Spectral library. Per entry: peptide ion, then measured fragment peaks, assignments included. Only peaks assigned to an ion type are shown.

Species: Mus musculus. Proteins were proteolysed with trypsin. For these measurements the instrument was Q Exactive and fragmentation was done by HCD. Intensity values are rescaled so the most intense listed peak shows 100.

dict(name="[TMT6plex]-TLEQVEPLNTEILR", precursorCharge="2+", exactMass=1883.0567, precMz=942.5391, masses=np.array([230.170, 701.404, 331.218, 955.558, 573.345, 929.516, 175.119, 444.302, 800.473, 303.223, 401.288, 545.350, 325.187, 1084.601, 673.408, 158.093, 1183.674, 416.307, 211.145, 934.031, 216.098, 1311.729, 183.150, 271.177]), heights=np.array([100, 56, 52, 50, 50, 48, 45, 29, 25, 22, 15, 14, 13, 12, 10, 10, 10, 10, 10, 9, 8, 8, 8, 8]), assignment=["cleaved tag", "b4", "b1", "y8", "b3", "b6", "y1", "b2", "b5", "a1", "y3", "a3", "int PLN", "y9", "a4", "y1-NH3", "y10", "a2", "int PL", "precursor-NH3++", "int NT", "y11", "int PL-CO", "y2-NH3"])
Match probability: 99%

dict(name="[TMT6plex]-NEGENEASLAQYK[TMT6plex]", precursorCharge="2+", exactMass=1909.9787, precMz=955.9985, masses=np.array([230.171, 376.276, 539.340, 473.257, 344.214, 738.435, 902.407, 659.320, 947.487, 445.260, 667.399, 973.444, 773.364, 938.553, 1060.474, 631.327, 851.517, 530.279, 1009.589, 316.219, 1042.467, 1173.557, 650.373, 1372.648, 1244.590, 874.412, 1156.540, 1252.673, 1155.545]), heights=np.array([100, 55, 42, 33, 32, 25, 25, 24, 24, 23, 20, 16, 16, 14, 14, 12, 11, 11, 10, 10, 9, 9, 9, 8, 8, 7, 6, 6, 6]), assignment=["cleaved tag", "y1", "y2", "b2", "b1", "y4", "b6", "b4", "precursor-NH3++", "a2", "y3", "b7", "b5", "y6", "b8", "a4", "y5", "b3", "y7", "a1", "b8-H2O", "b9", "y3-NH3", "b11", "b10", "a6", "b9-NH3", "y9", "b9-H2O"])
Match probability: 99%

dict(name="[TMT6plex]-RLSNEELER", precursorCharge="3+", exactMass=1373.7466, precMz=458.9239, masses=np.array([175.119, 479.762, 102.056, 417.245, 415.240, 482.329, 304.162, 158.093, 230.170, 193.640, 546.289, 112.087, 536.305]), heights=np.array([100, 72, 35, 31, 25, 24, 22, 19, 18, 18, 16, 14, 14]), assignment=["y1", "b6++", "imm. E", "y3", "b5++", "b2-NH3", "y2", "y1-NH3", "cleaved tag", "b1++", "y4", "imm. R-NH3", "b7++"])
Match probability: 99%

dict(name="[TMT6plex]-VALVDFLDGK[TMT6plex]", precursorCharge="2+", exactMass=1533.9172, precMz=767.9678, masses=np.array([433.298, 230.170, 400.276, 329.239, 513.360, 727.455, 301.244, 808.476, 548.324, 612.428, 923.503, 376.276, 485.365, 1102.634, 372.281, 874.525, 1022.571, 661.410, 1206.696, 120.081, 584.432, 1135.655, 987.607, 846.529, 157.134, 185.129, 906.478, 263.103]), heights=np.array([100, 100, 56, 48, 44, 33, 30, 20, 16, 14, 12, 9, 9, 9, 8, 7, 7, 7, 6, 4, 4, 3, 3, 3, 2, 2, 2, 1]), assignment=["y2", "cleaved tag", "b2", "b1", "b3", "b5", "a1", "y5", "y3", "b4", "y6", "y1", "a3", "b8", "a2", "b6", "y7", "y4", "y9", "imm. F", "a4", "y8", "b7", "a6", "int AL-CO", "int AL", "y6-NH3", "int DF"])
Match probability: 99%

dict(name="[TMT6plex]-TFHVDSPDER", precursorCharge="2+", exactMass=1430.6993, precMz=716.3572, masses=np.array([304.161, 230.170, 175.119, 603.273, 615.344, 331.217, 478.286, 829.440, 587.350, 120.081, 110.072, 287.135, 286.151, 158.092, 450.291, 303.222, 213.087, 285.135, 1128.547]), heights=np.array([100, 76, 43, 36, 25, 24, 19, 18, 14, 12, 11, 9, 9, 8, 8, 7, 6, 5, 5]), assignment=["y2", "cleaved tag", "y1", "y5", "b3", "b1", "b2", "b5", "a3", "imm. F", "imm. H", "y2-NH3", "y2-H2O", "y1-NH3", "a2", "a1", "int PD", "int FH", "b8"])
Match probability: 99%